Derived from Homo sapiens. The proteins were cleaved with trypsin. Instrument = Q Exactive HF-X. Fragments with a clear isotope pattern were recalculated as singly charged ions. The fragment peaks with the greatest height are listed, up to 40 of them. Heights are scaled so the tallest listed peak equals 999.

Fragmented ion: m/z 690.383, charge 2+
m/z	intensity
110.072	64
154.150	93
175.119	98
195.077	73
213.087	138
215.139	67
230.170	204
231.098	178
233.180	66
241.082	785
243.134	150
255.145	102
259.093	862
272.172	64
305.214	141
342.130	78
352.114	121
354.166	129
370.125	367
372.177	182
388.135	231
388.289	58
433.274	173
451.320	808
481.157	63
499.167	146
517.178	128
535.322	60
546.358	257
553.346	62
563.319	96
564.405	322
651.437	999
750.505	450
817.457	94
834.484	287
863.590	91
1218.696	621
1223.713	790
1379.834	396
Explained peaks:
651.437 y3
259.093 b2
451.320 y1
241.082 b2-H2O
750.505 y4
370.125 b3-H2O
564.405 y2
388.135 b3
372.177 internal EEL
231.098 a2
243.134 internal EL
499.167 b4-H2O
305.214 tag ion
354.166 internal EEL-H2O
517.178 b4
863.590 y5
215.139 internal EL-CO
Possible identities:
* EEEELVSLK(tmtpro) (prob. 99%)
PTMs: a TMTpro tag on K9
Chemical formula: C54[13C]7H103N11[15N]2O22
Calculated mass: 1378.7516 Da
Intensity explained: 60%
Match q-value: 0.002
From protein: Troponin T, cardiac muscle (TNNT2, P45379)
Precursor neutral mass: 1378.751 Da